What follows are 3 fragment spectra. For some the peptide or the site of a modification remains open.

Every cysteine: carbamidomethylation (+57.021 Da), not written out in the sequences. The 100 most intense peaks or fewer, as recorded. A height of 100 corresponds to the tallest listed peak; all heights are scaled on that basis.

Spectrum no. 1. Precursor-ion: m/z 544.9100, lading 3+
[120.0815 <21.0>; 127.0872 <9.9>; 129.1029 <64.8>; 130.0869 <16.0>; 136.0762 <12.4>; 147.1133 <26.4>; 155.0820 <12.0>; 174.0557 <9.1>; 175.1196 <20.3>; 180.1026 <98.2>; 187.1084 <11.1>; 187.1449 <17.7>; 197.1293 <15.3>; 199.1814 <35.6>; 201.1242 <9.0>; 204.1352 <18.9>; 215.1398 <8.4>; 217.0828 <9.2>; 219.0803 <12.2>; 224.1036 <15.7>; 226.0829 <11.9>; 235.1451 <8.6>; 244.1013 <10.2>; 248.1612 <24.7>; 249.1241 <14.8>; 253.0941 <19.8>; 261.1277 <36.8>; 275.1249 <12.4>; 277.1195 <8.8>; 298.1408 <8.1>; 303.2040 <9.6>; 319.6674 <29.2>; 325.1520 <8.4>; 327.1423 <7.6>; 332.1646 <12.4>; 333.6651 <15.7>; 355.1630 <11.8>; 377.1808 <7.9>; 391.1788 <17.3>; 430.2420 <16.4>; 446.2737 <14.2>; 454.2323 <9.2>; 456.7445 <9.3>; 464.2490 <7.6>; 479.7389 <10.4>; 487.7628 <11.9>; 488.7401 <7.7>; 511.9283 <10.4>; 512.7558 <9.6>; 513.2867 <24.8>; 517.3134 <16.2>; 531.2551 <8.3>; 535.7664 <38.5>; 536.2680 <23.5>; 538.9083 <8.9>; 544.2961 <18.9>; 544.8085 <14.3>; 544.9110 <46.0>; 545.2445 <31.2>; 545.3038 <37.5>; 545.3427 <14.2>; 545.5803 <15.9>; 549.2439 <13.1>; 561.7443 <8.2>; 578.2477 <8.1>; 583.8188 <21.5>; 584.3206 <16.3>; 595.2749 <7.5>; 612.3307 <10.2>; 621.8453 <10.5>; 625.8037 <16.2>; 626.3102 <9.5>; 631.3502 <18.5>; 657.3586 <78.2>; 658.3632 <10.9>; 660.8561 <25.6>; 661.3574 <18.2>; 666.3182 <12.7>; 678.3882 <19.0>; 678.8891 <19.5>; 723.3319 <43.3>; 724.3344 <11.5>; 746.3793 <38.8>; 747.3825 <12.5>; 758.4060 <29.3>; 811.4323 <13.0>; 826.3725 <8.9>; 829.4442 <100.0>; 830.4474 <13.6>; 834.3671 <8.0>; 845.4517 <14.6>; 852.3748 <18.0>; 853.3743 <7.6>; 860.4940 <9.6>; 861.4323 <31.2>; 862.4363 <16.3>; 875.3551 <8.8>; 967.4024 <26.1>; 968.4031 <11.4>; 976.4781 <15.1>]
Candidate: HDGKEVDEGAW(diox)ETK - 85%
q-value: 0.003
Source protein: Protein LYRIC (MTDH, Q86UE4)
Observed mass: 1631.708 Da
Fragment ions: y1-H2O at 129.1029 | y1-NH3 at 130.0869 | y1 at 147.1133 | y3-H2O^2 at 180.1026 | y2 at 248.1612 | b2 at 253.0941 | b5-H2O^2 at 275.1249 | y4^2 at 298.1408 | b6-NH3^2 at 325.1520 | b6^2 at 333.6651 | b7^2 at 391.1788 | precursor-H2O^3 at 538.9083 | precursor^3 at 544.9110 | precursor^3 13C at 545.2445 | precursor^3 13C2 at 545.5803 | b5-H2O at 549.2439 | y4-NH3 at 578.2477 | y4 at 595.2749 | b6 at 666.3182 | y6 at 723.3319 | y6 13C at 724.3344 | y7-H2O at 834.3671 | y7 at 852.3748 | y7 13C at 853.3743

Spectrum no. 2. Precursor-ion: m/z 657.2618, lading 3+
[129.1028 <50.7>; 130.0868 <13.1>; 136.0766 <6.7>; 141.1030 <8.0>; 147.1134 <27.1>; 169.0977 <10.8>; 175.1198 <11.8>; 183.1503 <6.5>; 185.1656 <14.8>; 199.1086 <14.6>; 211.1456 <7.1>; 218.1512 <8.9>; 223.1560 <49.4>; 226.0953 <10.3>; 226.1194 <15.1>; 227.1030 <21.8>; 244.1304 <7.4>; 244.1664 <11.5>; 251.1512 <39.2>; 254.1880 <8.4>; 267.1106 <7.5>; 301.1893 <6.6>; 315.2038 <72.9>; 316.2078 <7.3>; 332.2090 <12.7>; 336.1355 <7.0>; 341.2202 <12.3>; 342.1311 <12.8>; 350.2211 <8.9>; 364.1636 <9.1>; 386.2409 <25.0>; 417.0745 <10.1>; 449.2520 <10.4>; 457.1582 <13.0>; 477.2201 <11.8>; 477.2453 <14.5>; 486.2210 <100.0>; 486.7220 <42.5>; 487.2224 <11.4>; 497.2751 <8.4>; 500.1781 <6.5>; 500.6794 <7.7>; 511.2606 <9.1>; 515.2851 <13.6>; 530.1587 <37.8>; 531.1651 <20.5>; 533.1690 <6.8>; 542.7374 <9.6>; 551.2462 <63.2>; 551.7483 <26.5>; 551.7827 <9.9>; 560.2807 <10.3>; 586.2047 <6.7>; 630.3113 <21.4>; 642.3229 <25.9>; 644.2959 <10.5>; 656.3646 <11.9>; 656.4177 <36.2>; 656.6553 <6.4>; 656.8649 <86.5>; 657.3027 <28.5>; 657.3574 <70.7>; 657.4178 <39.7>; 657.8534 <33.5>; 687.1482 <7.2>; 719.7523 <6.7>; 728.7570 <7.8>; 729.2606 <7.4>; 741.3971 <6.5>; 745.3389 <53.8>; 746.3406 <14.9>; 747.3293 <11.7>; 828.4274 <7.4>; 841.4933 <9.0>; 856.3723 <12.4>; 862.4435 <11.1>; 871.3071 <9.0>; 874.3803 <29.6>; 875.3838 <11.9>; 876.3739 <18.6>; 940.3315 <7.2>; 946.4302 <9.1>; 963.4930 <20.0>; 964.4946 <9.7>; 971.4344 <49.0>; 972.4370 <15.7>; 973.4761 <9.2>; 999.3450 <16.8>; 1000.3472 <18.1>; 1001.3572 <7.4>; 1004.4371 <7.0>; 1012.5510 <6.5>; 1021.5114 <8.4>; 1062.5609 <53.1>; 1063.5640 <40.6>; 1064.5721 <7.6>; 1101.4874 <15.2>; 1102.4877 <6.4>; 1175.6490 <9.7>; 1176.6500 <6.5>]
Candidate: LPEHPEGGEPEDDEAPAK with an iron(III) ion in place of three protons (+52.911 Da) (unlocalised) - 90%
Source protein: Cell growth-regulating nucleolar protein (LYAR, Q9NX58)
Observed mass: 1968.764 Da
Fragment ions: y1-H2O at 129.1028 | y1-NH3 at 130.0868 | y1 at 147.1134 | a2 at 183.1503 | b2 at 211.1456 | y2 at 218.1512 | y3 at 315.2038 | y3 13C at 316.2078 | internal-PED at 342.1311 | y7-H2O^2 at 364.1636 | y4 at 386.2409 | internal-HPE(fe) at 417.0745 | a4 at 449.2520 | internal-PEDD at 457.1582 | y9-H2O^2 at 477.2201 | b4 at 477.2453 | y9^2 at 486.2210 | y9^2 13C at 486.7220 | y9^2 13C2 at 487.2224 | y5-H2O at 497.2751 | b9^2 at 500.1781 | b9^2 13C at 500.6794 | y5 at 515.2851 | internal-PEDDE at 586.2047 | y6 at 630.3113 | y7 at 745.3389 | y7 13C at 746.3406 | y8-H2O at 856.3723 | y16-H2O^2 at 871.3071 | y8 at 874.3803 | y8 13C at 875.3838 | y9 at 971.4344 | y9 13C at 972.4370 | b9 at 999.3450 | b9 13C at 1000.3472 | b9 13C2 at 1001.3572

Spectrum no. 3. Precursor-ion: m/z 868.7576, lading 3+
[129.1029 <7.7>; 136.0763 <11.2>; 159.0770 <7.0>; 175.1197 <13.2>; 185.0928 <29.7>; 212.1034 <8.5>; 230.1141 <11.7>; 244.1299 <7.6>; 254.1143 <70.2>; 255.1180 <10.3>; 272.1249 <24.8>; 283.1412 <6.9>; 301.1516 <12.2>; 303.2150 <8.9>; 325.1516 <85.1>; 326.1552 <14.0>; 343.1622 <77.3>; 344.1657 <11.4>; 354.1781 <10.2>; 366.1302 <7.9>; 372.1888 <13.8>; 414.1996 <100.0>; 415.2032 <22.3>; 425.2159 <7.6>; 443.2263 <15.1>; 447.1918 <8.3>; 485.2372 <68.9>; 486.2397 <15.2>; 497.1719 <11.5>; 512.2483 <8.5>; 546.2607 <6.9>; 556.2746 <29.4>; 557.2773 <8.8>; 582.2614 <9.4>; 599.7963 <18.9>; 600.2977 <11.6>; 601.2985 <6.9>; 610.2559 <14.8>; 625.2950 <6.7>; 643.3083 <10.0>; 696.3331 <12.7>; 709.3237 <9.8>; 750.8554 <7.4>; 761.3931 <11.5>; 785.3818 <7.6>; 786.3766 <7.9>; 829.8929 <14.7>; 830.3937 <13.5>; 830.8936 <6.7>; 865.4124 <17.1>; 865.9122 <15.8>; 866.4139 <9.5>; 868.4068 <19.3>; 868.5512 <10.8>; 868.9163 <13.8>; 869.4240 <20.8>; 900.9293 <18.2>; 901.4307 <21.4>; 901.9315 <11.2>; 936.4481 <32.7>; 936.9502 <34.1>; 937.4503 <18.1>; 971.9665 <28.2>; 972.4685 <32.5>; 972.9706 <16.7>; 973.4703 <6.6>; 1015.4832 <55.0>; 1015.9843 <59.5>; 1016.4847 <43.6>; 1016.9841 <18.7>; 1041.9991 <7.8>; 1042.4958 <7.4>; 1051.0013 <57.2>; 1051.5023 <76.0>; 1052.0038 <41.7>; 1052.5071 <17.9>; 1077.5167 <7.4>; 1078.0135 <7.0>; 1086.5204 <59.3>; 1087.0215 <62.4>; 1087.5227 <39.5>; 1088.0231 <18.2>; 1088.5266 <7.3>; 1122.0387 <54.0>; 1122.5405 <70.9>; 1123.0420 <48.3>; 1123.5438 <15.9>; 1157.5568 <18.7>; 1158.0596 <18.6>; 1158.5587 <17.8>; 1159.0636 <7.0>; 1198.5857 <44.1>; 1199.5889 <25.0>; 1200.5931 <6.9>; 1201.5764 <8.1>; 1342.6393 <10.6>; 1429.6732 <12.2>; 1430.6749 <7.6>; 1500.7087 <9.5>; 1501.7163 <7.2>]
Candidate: SPASVFRTPTSGQSVSTCSSKNTSK with an M+3 precursor - 25% or SPSAVFRTPTSGQSVSTCSSKNTSK with an M+3 precursor - 5%
These differ by one swap of neighbours.
Observed mass: 2603.251 Da (M+3 peak)
Fragment ions (first sequence): y1-H2O at 129.1029 | b2 at 185.0928 | b4-H2O at 325.1516 | b4-H2O 13C at 326.1552 | b4 at 343.1622 | b4 13C at 344.1657 | internal-GQSV at 372.1888 | y11^2 at 599.7963 | y11^2 13C at 600.2977 | y12^2 at 643.3083 | y16^2 at 829.8929 | y16^2 13C at 830.3937 | y16^2 13C2 at 830.8936 | y11 at 1198.5857 | y11 13C at 1199.5889 | y11 13C2 at 1200.5931

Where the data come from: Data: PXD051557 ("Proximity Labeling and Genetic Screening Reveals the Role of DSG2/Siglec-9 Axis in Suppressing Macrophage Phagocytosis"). Species sampled: Homo sapiens. Experimental condition: strain: A375 melanoma cell line; material: cells; extract: streptavidin enrichment of biotinylated proteins. The proteins had been digested by trypsin. Instrument: Q Exactive, HCD.